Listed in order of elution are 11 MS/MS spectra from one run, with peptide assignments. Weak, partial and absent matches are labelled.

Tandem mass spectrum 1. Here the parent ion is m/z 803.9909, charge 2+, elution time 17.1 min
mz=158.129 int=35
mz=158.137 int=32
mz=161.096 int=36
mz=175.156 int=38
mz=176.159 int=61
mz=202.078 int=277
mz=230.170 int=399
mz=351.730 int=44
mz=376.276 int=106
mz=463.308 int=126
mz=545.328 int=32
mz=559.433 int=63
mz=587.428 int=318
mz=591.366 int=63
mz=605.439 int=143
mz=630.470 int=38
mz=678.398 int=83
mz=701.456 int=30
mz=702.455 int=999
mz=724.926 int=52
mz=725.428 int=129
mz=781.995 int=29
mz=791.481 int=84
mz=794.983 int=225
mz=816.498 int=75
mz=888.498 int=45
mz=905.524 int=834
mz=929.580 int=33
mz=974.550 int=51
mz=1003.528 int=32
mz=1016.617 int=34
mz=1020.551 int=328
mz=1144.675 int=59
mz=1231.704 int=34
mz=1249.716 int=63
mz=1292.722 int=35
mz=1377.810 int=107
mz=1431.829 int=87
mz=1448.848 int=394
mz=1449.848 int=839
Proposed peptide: (tmt)-K(tmt)N(deam)NLSQSK(tmt) - secure
Labelled peaks: 230.17 whole tag; 376.28 y1+; 463.31 y2+; 559.43 a1+; 587.43 b1+; 591.37 y3+; 678.40 y4+; 702.46 b2+; 791.48 y5+; 794.98 p-H2O++; 816.50 b3+; 888.50 y6-NH3+; 905.52 y6+; 929.58 b4+; 1003.53 y7-NH3+; 1016.62 b5+; 1020.55 y7+; 1144.68 b6+; 1231.70 b7+

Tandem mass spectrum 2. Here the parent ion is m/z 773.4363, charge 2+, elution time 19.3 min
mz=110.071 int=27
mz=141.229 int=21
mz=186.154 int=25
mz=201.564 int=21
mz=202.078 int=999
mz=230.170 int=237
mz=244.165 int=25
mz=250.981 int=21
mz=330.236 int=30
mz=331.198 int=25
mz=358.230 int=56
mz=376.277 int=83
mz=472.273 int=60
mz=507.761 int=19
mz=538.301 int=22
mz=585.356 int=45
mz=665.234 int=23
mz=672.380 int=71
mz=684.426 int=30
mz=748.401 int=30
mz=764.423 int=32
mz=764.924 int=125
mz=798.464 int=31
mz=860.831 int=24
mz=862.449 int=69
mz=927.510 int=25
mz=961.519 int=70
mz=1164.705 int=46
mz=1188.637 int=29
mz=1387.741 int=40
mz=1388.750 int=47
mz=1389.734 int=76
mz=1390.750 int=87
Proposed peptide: (tmt)-QNIVNENEK(tmt) - secure
Specificity: one end was not made by the enzyme
Labelled peaks: 230.17 whole tag; 330.24 a1+; 358.23 b1+; 376.28 y1+; 472.27 b2+; 585.36 b3+; 684.43 b4+; 748.40 y4+; 764.92 p-NH3++; 798.46 b5+; 862.45 y5+; 927.51 b6+; 961.52 y6+; 1188.64 y8+

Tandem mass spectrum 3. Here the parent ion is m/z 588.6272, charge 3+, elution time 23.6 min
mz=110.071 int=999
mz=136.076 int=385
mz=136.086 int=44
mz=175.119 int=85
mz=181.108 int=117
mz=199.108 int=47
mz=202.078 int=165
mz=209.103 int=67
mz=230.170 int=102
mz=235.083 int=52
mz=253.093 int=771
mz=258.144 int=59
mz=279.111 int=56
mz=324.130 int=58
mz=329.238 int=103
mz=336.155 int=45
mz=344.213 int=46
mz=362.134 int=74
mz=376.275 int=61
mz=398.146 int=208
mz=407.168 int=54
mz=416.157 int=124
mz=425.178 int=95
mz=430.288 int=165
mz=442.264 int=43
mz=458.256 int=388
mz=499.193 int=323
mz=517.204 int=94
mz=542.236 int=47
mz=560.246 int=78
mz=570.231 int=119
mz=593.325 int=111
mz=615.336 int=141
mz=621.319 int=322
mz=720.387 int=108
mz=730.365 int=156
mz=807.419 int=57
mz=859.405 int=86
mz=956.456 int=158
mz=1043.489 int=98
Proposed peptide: (tmt)-NNYVSPEDGFHVR isolated at M+1 - secure
Labelled peaks: 110.07 imm H; 136.08 imm Y; 175.12 y1+; 230.17 whole tag; 344.21 b1+; 458.26 b2+; 593.33 a3+; 615.34 y5+; 621.32 b3+; 720.39 b4+; 730.37 y6+; 807.42 b5+; 859.41 y7+; 956.46 y8+; 1043.49 y9+

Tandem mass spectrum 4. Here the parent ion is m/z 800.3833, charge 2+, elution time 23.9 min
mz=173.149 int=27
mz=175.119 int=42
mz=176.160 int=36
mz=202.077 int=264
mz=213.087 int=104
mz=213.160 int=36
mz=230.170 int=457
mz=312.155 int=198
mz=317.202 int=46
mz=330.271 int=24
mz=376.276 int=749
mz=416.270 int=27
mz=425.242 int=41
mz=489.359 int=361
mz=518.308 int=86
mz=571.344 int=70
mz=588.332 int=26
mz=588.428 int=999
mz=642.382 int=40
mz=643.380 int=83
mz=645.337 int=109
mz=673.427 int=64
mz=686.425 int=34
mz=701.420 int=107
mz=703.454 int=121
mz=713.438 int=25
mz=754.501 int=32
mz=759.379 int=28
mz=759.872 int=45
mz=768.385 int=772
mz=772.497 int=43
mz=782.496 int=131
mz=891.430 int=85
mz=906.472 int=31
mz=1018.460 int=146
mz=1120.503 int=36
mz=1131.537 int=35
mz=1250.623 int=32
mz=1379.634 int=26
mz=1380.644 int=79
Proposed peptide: (tmt)-SVNDSGNDIFM(ox)R - favoured
Labelled peaks: 175.12 y1+; 230.17 whole tag; 317.20 b1+; 416.27 b2+; 518.31 y4-CH4SO+; 645.34 b4+; 768.39 p-CH4SO++; 891.43 y8-CH4SO+; 1018.46 b8+; 1120.50 y10-CH4SO+; 1131.54 b9+

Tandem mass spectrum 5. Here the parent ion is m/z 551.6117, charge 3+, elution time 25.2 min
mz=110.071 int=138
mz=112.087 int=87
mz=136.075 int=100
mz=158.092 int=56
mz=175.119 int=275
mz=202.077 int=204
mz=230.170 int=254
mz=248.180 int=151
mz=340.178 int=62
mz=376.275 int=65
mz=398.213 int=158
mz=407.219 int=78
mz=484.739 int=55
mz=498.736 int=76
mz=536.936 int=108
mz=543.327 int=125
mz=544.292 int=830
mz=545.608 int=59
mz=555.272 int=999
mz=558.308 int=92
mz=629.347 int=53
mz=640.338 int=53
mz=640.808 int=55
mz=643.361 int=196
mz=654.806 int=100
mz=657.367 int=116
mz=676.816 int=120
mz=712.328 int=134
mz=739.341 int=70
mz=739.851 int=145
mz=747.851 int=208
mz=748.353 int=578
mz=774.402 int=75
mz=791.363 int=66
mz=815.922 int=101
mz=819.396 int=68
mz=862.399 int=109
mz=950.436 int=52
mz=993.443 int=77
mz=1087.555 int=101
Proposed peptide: (tmt)-AGADVMAENPTLGR with a sodium ion in place of a proton (+21.982 Da) (unlocalised) - probable
Labelled peaks: 112.09 imm R-NH3; 158.09 y1-NH3+; 175.12 y1+; 230.17 whole tag; 543.33 y5+; 544.29 b4+; 545.61 p-H2O+++; 555.27 y10++; 640.34 y6-NH3+; 643.36 b5+; 657.37 y6+; 676.82 y13++; 774.40 b6+; 791.36 y7-NH3+; 862.40 y8-NH3+; 993.44 y9-NH3+

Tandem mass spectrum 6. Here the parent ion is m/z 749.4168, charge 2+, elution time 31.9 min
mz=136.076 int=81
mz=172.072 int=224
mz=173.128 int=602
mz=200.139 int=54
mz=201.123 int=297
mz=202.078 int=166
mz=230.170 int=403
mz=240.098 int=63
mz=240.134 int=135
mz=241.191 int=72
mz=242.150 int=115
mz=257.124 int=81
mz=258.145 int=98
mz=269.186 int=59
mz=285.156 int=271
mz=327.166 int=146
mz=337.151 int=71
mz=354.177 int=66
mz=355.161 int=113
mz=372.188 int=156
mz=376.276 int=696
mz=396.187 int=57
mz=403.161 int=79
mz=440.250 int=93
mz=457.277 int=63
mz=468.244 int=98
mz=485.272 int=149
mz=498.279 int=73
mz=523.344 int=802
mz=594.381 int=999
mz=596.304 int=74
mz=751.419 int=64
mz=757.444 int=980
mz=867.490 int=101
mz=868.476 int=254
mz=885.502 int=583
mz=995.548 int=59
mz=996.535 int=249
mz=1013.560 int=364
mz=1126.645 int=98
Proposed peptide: SIGNLQQYAFK(tmt) - secure
Labelled peaks: 136.08 imm Y; 172.07 int(GN); 173.13 a2+; 201.12 b2+; 230.17 whole tag; 240.13 b3-H2O+; 242.15 int(LQ); 257.12 int(QQ); 258.15 b3+; 285.16 int(IGN); 354.18 b4-H2O+; 355.16 b4-NH3+; 372.19 b4+; 376.28 y1+; 457.28 a5+; 468.24 b5-NH3+; 485.27 b5+; 523.34 y2+; 594.38 y3+; 596.30 b6-NH3+; 757.44 y4+; 868.48 y5-NH3+; 885.50 y5+; 996.54 y6-NH3+; 1013.56 y6+; 1126.65 y7+

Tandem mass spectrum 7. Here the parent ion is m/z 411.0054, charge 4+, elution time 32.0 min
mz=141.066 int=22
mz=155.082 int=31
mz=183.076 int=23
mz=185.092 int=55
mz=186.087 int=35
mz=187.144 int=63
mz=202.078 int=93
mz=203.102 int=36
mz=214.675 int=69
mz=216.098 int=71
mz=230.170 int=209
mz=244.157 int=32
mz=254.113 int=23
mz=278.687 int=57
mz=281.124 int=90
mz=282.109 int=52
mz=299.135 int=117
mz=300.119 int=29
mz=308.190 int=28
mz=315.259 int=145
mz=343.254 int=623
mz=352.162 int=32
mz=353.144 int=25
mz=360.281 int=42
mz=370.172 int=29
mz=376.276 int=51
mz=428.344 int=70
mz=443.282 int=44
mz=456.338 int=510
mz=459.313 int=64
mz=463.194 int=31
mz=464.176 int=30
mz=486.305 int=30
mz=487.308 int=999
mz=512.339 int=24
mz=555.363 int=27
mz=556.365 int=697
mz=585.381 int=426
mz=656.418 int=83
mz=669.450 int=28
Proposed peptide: (tmt)-LIEANTTIPT(-h2o)K(tmt) - probable
Labelled peaks: 185.09 int(TT-H2O); 186.09 int(AN); 203.10 int(TT); 216.10 int(NT); 230.17 whole tag; 278.69 y3++; 315.26 a1+; 343.25 b1+; 376.28 y1+; 428.34 a2+; 456.34 b2+; 459.31 y2+; 556.37 y3+; 585.38 b3+; 656.42 b4+; 669.45 y4+

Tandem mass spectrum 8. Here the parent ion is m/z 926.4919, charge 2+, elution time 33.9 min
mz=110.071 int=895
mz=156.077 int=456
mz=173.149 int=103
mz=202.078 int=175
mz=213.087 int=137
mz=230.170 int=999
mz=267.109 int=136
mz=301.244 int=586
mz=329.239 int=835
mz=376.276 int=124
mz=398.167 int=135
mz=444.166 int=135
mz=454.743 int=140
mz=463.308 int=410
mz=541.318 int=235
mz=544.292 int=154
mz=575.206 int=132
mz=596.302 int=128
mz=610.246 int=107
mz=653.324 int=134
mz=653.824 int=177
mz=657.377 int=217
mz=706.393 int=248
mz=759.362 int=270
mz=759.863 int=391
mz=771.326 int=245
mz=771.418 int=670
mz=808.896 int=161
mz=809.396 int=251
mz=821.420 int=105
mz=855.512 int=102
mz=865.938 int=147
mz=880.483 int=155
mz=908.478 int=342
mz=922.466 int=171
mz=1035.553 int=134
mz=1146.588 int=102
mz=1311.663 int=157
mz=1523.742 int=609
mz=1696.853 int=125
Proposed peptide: (tmt)-VPDFELTDQN(deam)SK(tmt) - probable or (tmt)-VPDFELTDQ(deam)NSK(tmt) - outside chance
The doubt is over which residue is modified.
Labelled peaks (top candidate): 230.17 whole tag; 301.24 a1+; 329.24 b1+; 376.28 y1+; 463.31 y2+; 541.32 b3+; 706.39 y4+; 821.42 y5+; 922.47 y6+; 1035.55 y7+; 1146.59 b8+; 1311.66 y9+; 1523.74 y11+

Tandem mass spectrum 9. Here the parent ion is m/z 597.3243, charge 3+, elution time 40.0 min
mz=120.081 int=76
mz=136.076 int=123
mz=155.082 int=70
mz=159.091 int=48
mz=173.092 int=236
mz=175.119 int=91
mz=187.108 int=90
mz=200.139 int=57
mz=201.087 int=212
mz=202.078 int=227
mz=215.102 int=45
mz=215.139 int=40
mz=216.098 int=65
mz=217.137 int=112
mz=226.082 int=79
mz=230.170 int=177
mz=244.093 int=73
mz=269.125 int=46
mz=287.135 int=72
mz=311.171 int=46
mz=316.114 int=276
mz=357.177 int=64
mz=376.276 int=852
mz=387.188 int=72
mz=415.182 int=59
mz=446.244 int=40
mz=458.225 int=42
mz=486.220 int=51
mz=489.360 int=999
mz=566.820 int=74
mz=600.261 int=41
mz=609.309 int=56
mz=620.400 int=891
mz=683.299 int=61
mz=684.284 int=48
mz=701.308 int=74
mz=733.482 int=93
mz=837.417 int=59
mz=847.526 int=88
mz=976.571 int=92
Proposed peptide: AEDVANTIENIMIK(tmt) - secure
Labelled peaks: 173.09 a2+; 187.11 int(DV-CO); 201.09 b2+; 215.10 int(DV); 215.14 int(TI); 216.10 int(NT); 226.08 int(EN-H2O); 230.17 whole tag; 244.09 int(EN); 269.13 int(ANT-H2O); 287.14 int(ANT); 316.11 b3+; 357.18 int(IEN); 376.28 y1+; 387.19 a4+; 415.18 b4+; 458.23 a5+; 486.22 b5+; 489.36 y2+; 600.26 b6+; 620.40 y3+; 683.30 b7-H2O+; 684.28 b7-NH3+; 701.31 b7+; 733.48 y4+; 847.53 y5+; 976.57 y6+

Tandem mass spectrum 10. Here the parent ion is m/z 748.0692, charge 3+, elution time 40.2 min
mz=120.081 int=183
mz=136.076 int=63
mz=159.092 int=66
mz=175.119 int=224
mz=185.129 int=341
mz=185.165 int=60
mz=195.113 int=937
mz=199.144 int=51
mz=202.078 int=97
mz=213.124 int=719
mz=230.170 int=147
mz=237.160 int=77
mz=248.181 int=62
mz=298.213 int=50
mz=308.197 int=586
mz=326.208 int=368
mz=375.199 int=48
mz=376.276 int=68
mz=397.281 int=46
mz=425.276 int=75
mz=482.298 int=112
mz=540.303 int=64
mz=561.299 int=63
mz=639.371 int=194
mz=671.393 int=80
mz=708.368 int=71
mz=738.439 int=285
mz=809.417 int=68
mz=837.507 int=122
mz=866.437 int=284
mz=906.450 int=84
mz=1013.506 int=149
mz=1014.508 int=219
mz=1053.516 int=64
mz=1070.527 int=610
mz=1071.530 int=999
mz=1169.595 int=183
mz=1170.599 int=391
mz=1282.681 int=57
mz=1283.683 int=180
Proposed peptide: (tmt)-YFVVVNASNIDK(tmt)DWN - favoured
Labelled peaks: 120.08 imm F; 136.08 imm Y; 159.09 imm W; 230.17 whole tag; 540.30 b2+; 639.37 b3+; 738.44 b4+; 837.51 b5+; 906.45 y5+

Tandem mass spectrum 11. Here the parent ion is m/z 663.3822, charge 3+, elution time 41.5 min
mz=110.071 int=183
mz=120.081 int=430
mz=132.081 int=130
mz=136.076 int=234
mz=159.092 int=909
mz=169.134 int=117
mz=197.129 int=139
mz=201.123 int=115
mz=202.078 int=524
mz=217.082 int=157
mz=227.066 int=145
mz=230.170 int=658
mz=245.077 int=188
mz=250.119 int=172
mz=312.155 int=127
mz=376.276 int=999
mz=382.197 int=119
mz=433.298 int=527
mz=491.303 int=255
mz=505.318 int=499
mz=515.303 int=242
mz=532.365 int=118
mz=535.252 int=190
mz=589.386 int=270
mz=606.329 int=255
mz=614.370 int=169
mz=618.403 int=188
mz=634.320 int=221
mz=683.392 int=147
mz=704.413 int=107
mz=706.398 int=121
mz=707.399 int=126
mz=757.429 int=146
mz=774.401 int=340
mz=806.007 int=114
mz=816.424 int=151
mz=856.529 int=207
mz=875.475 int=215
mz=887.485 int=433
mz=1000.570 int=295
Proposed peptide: (tmt)-LGDVC(cam)LLIGNN(deam)GVGK(tmt) - secure
Labelled peaks: 230.17 whole tag; 376.28 y1+; 433.30 y2+; 515.30 b3+; 532.37 y3+; 589.39 y4+; 614.37 b4+; 704.41 y5+; 774.40 b5+; 875.48 y7+; 887.49 b6+; 1000.57 b7+

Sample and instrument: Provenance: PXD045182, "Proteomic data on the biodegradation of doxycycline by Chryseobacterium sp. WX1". Sample from Chryseobacterium sp. P567. Sample conditions: strain: WX1; material: cells; time: 24 h; medium: doxycycline degradation medium. Proteolytic enzyme: trypsin. Instrument: Orbitrap Exploris 480 (fragmentation by HCD).